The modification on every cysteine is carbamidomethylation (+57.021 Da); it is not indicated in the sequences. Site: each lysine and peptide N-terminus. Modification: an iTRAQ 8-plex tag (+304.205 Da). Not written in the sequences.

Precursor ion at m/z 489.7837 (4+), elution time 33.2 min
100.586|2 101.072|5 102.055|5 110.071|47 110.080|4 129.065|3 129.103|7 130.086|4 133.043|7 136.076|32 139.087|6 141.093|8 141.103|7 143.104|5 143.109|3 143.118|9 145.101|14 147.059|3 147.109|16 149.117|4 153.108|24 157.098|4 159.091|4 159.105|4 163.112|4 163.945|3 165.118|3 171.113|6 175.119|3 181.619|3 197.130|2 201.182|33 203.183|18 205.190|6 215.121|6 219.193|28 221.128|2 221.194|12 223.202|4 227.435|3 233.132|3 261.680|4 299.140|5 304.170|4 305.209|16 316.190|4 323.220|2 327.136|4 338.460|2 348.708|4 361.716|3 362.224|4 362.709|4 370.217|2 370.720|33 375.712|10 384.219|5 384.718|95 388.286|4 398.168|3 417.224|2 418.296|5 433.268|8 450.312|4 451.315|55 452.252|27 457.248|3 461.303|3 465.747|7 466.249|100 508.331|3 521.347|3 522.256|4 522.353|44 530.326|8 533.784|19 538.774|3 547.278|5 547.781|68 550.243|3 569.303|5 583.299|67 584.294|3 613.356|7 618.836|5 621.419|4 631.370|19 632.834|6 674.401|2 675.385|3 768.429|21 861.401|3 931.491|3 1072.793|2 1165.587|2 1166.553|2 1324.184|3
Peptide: PQTHYYAVAVAK
Conf.: 0.99
Chemical formula: C77[13C]14H142N22[15N]2O23 | Monoisotopic mass: 1955.1090 Da | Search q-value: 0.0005 | Neutral mass: 1955.106 Da | Residues whose order the peaks leave open: P1-Q2
Ion assignments: 451.315 (y1+); 522.353 (y2+); 261.680 (y2++); 621.419 (y3+); 530.326 (b2+); 631.370 (b3+); 768.429 (b4+); 384.718 (b4++); 931.491 (b5+); 466.249 (b5++); 547.781 (b6++); 1165.587 (b7+); 583.299 (b7++); 632.834 (b8++); 613.356 (b3-H2O+); 375.712 (b4-H2O++); 457.248 (b5-H2O++); 538.774 (b6-H2O++); 143.118 (internal AV-CO); 171.113 (internal AV); 299.140 (internal YY-CO); 327.136 (internal YY); 398.168 (internal YYA); 101.072 (immonium Q); 110.071 (immonium H); 136.076 (immonium Y); 305.209 (whole tag)

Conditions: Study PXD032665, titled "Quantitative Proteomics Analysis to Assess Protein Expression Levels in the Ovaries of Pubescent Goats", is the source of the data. Organism: Capra hircus. Sample conditions: strain: Anhui white goat; material: ovary; itraq mix: prepubertal and pubertal ovaries. Proteins were proteolysed with trypsin. The instrument used was Q Exactive HF.